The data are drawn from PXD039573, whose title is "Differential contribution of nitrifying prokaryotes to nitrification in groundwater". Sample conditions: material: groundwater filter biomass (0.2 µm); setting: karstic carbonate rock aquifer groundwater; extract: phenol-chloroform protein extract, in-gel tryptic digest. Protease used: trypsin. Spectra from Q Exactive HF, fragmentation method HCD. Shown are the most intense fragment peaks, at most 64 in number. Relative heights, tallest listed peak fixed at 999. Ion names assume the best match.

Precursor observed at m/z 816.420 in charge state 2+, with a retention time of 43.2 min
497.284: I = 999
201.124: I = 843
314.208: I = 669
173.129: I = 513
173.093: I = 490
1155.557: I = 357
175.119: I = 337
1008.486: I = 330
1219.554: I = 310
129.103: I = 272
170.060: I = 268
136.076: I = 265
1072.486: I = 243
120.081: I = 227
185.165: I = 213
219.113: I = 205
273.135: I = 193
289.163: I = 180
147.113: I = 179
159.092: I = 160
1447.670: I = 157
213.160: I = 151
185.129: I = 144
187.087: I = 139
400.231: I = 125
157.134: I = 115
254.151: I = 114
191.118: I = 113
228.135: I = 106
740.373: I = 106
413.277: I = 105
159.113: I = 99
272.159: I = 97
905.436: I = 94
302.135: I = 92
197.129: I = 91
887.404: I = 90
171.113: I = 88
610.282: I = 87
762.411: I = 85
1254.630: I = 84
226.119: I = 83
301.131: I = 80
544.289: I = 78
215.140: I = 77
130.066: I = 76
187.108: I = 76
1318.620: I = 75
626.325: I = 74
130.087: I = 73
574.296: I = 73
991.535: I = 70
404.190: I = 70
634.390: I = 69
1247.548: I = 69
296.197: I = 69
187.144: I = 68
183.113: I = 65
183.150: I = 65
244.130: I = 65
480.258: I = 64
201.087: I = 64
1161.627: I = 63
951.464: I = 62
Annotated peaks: y1 +R at 175.119 | y4 +PGA at 400.231 | y5 +P at 497.284 | y6 +E at 626.325 | y7 +N at 740.373 | y8 +M(ox) at 887.404 | y10 +GQ at 1072.486 | y11 +F at 1219.554 | y11++ at 610.282 | y12 +V at 1318.620 | b2 +TV at 201.124 | b3 +L at 314.208 | b4 +V at 413.277 | y5-NH3 at 480.258 | y9-CH4SO at 951.464 | y10-CH4SO at 1008.486 | y11-CH4SO at 1155.557 | y12-CH4SO at 1254.630 | b2-H2O at 183.113 | b3-H2O at 296.197 | a2 at 173.129 | int VL-CO at 185.165 | int VL at 213.160 | int PGA at 226.119 | F immonium at 120.081
Peptide matches: {"TVLVFGQM(ox)NEPPGAR": "99%"}
Elemental formula: C71H114N20O22S | Backbone bonds with an ion: 10 of 14 | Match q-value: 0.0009 | Precursor neutral mass: 1630.825 Da | Residues the ladder does not order: T1-V2, G6-Q7, P12-A14